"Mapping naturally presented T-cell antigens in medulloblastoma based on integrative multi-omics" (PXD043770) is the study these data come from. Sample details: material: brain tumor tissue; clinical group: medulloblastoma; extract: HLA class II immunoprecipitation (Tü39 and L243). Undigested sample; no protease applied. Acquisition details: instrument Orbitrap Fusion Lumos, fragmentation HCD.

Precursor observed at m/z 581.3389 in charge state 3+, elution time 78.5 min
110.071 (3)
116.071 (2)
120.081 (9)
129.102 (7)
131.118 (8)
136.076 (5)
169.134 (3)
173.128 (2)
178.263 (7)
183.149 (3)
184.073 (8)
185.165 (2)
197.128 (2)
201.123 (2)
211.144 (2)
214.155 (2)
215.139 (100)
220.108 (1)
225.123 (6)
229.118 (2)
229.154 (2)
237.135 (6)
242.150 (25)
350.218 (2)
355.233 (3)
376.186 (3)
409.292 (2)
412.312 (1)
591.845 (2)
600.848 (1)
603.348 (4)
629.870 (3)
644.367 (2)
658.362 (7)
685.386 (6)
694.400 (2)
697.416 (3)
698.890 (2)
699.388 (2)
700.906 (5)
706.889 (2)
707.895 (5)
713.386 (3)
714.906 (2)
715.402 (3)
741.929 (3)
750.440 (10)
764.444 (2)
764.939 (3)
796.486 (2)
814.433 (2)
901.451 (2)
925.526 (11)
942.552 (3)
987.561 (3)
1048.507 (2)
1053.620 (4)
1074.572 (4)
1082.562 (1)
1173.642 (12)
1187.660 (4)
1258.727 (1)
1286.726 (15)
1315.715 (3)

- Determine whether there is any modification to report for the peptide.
  No.

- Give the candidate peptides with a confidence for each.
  {"LQIWRVEKFDLVPV": 0.99}

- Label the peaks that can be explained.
    215.14 y(2)+ +PV
  242.15 b(2)+ +LQ
  355.23 b(3)+ +I
  697.42 b(5)+ +WR
  796.49 b(6)+ +V
  925.53 b(7)+ +E
  1053.62 b(8)+ +K
  600.85 b(9)++ +F
  1315.72 b(10)+ +D
  658.36 b(10)++
  714.91 b(11)++ +L
  764.44 b(12)++ +V
  197.13 y(2)-H2O+
  685.39 y(11)-H2O++
  741.93 y(12)-H2O++
  225.12 b(2)-NH3+
  591.85 b(9)-H2O++
  214.16 a(2)+
  201.12 int VE-CO
  229.12 int VE
  376.19 int FDL
  120.08 immonium F
  715.40 b(11)++ 13C

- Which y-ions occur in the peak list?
  y2.